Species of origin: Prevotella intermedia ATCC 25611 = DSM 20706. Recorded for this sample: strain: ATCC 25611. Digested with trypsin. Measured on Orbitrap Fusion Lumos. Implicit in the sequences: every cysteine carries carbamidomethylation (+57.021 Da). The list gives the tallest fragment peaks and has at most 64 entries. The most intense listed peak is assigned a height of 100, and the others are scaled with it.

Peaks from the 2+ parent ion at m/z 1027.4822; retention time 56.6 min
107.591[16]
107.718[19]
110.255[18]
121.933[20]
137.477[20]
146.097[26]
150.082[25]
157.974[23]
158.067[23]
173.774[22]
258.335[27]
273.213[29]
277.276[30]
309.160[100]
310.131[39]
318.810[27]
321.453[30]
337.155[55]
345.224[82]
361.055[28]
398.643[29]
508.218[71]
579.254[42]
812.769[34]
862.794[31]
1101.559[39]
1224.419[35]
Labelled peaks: 309.160 = a2+, 337.155 = b2+, 345.224 = y3+, 508.218 = b5+, 579.254 = b6+, 1101.559 = y10+
Best hit: [Delta:H(2)C(2)]-YFGGGAVQM[Oxidation]NIDDLADGIR, 40%
Neutral mass: 2052.950 Da